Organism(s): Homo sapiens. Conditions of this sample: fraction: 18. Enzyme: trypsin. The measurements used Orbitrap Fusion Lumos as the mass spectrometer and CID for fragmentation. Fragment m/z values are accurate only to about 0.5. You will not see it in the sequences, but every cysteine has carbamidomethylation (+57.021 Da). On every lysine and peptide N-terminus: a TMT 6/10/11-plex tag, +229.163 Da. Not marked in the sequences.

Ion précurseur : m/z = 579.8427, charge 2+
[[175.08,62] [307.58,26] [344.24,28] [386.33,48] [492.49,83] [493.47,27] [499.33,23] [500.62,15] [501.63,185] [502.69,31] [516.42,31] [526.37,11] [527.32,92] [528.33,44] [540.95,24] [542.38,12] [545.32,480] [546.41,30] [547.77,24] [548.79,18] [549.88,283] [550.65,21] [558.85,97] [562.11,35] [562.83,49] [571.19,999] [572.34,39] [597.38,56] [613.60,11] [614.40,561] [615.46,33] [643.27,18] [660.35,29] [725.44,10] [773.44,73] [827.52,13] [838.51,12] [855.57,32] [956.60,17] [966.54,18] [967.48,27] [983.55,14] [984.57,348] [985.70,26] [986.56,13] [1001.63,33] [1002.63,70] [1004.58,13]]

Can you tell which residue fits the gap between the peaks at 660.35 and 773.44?
The observed gap, 113.09, agrees with the residue mass of leucine or isoleucine (L/I), 113.08.

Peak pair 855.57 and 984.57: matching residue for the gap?
A residue mass of 129.04, that of glutamate (E), matches the observed gap of 129.00.

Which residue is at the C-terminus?
Arginine, i.e. R.

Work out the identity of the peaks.
175.08 y1
386.33 b1
499.33 b2
527.32 y4-H2O
545.32 y4
546.41 y4 M+1
571.19 prec-H2O++
597.38 b3-NH3
614.40 b3
615.46 b3 M+1
660.35 y5
725.44 b4-NH3
773.44 y6
838.51 b5-NH3
855.57 b5
966.54 b6-H2O
967.48 b6-NH3
984.57 b6
985.70 b6 M+1

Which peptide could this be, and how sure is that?
RLDQLER
Assignment confidence: 99%
Next best: none

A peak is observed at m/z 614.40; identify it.
m/z 614.40 is due to b3, that is, the first 3 residues (RLD), charge 1+.

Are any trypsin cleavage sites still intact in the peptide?
Count: 1. Location: after R1.

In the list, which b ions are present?
b1, b2, b3, b5 and b6.